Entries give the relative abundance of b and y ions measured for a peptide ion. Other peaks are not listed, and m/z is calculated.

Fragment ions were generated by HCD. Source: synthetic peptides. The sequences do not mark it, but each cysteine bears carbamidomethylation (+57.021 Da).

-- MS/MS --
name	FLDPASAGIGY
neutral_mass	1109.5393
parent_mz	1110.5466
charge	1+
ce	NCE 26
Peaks
    239.103[2] <y2+>
    352.187[2] <y3+>
    376.187[10] <b3+>
    409.208[2] <y4+>
    473.239[2] <b4+>
    480.245[6] <y5+>
    544.277[14] <b5+>
    567.277[15] <y6+>
    631.309[24] <b6+>
    638.314[1] <y7+>
    702.346[66] <b7+>
    735.367[70] <y8+>
    759.367[67] <b8+>
    850.394[11] <y9+>
    872.451[100] <b9+>
    929.473[21] <b10+>

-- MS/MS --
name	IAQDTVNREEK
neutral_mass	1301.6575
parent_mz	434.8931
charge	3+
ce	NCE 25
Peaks
    147.113[2] <y1+>
    185.128[11] <b2+>
    276.155[4] <y2+>
    438.233[5] <y7++>
    495.746[12] <y8++>
    559.775[53] <y9++>
    595.294[100] <y10++>
    675.342[2] <y5+>
    774.410[2] <y6+>
    875.458[2] <y7+>
    990.485[4] <y8+>

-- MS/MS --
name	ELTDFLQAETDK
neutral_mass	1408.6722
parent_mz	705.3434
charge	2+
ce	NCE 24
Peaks
    147.113[5] <y1+>
    243.134[45] <b2+>
    262.140[10] <y2+>
    344.182[11] <b3+>
    363.187[30] <y3+>
    459.209[10] <b4+>
    476.243[6] <y8++>
    492.230[27] <y4+>
    533.756[3] <y9++>
    563.267[72] <y5+>
    584.280[28] <y10++>
    606.277[14] <b5+>
    640.822[6] <y11++>
    691.326[100] <y6+>
    719.361[10] <b6+>
    804.410[97] <y7+>
    847.420[5] <b7+>
    918.457[4] <b8+>
    951.478[52] <y8+>
    1047.499[3] <b9+>
    1066.505[51] <y9+>
    1167.553[94] <y10+>

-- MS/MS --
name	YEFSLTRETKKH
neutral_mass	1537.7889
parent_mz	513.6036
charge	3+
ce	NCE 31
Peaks
    156.077[70] <y1+>
    284.172[5] <y2+>
    293.113[29] <b2+>
    412.267[2] <y3+>
    440.182[1] <b3+>
    450.257[2] <y7++>
    506.799[4] <y8++>
    550.315[22] <y9++>
    623.849[100] <y10++>
    688.370[34] <y11++>
    692.367[3] <b11++>

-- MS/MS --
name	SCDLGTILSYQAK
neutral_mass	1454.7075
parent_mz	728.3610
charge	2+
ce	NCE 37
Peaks
    147.113[26] <y1+>
    218.150[22] <y2+>
    248.070[54] <b2+>
    346.208[20] <y3+>
    363.097[100] <b3+>
    509.272[36] <y4+>
    596.304[51] <y5+>
    709.388[38] <y6+>
    822.472[11] <y7+>
    923.520[12] <y8+>
    980.541[26] <y9+>
    1093.625[7] <y10+>
    1208.652[5] <y11+>

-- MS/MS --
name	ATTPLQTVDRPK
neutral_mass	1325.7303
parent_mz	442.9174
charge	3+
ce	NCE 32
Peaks
    147.113[10] <y1+>
    173.092[32] <b2+>
    200.637[3] <y3++>
    244.166[17] <y2+>
    258.150[4] <y4++>
    307.685[5] <y5++>
    358.208[4] <y6++>
    400.267[41] <y3+>
    422.238[25] <y7++>
    478.780[17] <y8++>
    484.277[2] <b5+>
    515.294[85] <y4+>
    527.306[82] <y9++>
    577.830[30] <y10++>
    614.362[52] <y5+>
    628.354[3] <y11++>
    713.383[2] <b7+>
    715.410[100] <y6+>
    843.468[61] <y7+>
    956.552[30] <y8+>
    1053.605[9] <y9+>

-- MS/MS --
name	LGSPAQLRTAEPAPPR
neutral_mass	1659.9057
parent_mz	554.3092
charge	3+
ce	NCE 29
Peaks
    171.113[17] <b2+>
    175.119[1] <y1+>
    185.116[1] <y3++>
    258.145[12] <b3+>
    269.161[21] <y5++>
    369.224[13] <y3+>
    440.262[4] <y4+>
    497.775[5] <y9++>
    498.285[3] <b10++>
    537.314[40] <y5+>
    554.317[22] <y10++>
    562.807[2] <b11++>
    618.346[47] <y11++>
    653.865[32] <y12++>
    666.357[5] <y6+>
    702.391[100] <y13++>
    737.394[3] <y7+>
    745.907[35] <y14++>
    774.418[97] <y15++>
    838.442[2] <y8+>
    1124.606[4] <b11+>

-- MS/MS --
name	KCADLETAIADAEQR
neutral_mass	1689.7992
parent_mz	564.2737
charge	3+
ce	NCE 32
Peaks
    175.119[6] <y1+>
    303.178[16] <y2+>
    345.164[2] <y6++>
    359.165[2] <b6++>
    360.170[2] <b3+>
    409.689[7] <b7++>
    432.220[8] <y3+>
    445.208[3] <b8++>
    475.197[6] <b4+>
    503.257[38] <y4+>
    588.281[13] <b5+>
    618.284[61] <y5+>
    689.321[100] <y6+>
    717.324[17] <b6+>
    802.405[32] <y7+>
    818.371[16] <b7+>
    873.442[8] <y8+>
    889.408[49] <b8+>
    974.490[4] <y9+>
    1002.492[4] <b9+>

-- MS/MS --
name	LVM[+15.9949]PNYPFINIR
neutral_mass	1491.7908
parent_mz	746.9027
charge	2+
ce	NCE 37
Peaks
    175.119[13] <y1+>
    213.160[55] <b2+>
    288.203[5] <y2+>
    360.195[16] <b3+>
    380.229[6] <y6++>
    402.246[10] <y3+>
    461.761[1] <y7++>
    515.330[7] <y4+>
    567.309[1] <y9++>
    662.398[10] <y5+>
    759.451[72] <y6+>
    922.515[21] <y7+>
    1036.557[11] <y8+>
    1133.610[100] <y9+>
    1280.646[1] <y10+>

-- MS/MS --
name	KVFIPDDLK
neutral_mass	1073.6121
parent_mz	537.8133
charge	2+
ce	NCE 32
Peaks
    147.113[17] <y1+>
    228.171[10] <b2+>
    260.197[37] <y2+>
    375.224[13] <y3+>
    488.323[12] <b4+>
    490.251[3] <y4+>
    587.304[100] <y5+>
    700.388[18] <y6+>
    815.430[14] <b7+>
    847.456[59] <y7+>
    928.514[2] <b8+>
    946.524[24] <y8+>

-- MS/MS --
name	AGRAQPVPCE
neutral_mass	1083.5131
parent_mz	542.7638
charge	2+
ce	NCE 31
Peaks
    148.060[6] <y1+>
    291.161[5] <b6++>
    308.091[18] <y2+>
    340.696[6] <b7++>
    389.222[2] <b8++>
    405.144[92] <y3+>
    484.263[13] <b5+>
    581.315[2] <b6+>
    601.265[2] <y5+>
    680.384[100] <b7+>
    937.467[2] <b9+>

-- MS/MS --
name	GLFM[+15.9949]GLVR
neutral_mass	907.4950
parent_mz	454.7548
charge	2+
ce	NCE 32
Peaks
    171.113[17] <b2+>
    175.119[15] <y1+>
    274.187[10] <y2+>
    296.168[5] <y5++>
    318.181[12] <b3+>
    369.702[29] <y6++>
    387.271[5] <y3+>
    444.293[100] <y4+>
    465.217[2] <b4+>
    591.328[54] <y5+>
    738.397[42] <y6+>

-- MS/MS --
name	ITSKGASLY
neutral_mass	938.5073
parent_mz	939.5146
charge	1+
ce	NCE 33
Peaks
    182.081[6] <y1+>
    215.139[29] <b2+>
    295.165[7] <y2+>
    430.266[25] <b4+>
    487.287[60] <b5+>
    558.325[100] <b6+>
    645.357[89] <b7+>
    725.383[66] <y7+>
    758.441[69] <b8+>
    826.430[31] <y8+>

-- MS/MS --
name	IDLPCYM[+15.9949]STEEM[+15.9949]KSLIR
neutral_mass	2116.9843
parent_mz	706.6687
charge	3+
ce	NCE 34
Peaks
    175.119[36] <y1+>
    229.118[100] <b2+>
    288.203[12] <y2+>
    342.202[8] <b3+>
    382.228[6] <y6++>
    401.287[13] <y3+>
    446.750[3] <y7++>
    488.319[49] <y4+>
    511.271[2] <y8++>
    561.795[5] <y9++>
    605.311[9] <y10++>
    616.414[21] <y5+>
    678.828[10] <y11++>
    760.360[15] <y12++>
    763.449[11] <y6+>
    840.375[23] <y13++>
    888.902[49] <y14++>
    892.492[12] <y7+>
    909.384[9] <b7+>
    945.444[5] <y15++>
    1021.535[9] <y8+>
    1122.582[10] <y9+>
    1209.614[19] <y10+>
    1356.650[6] <y11+>
    1519.713[5] <y12+>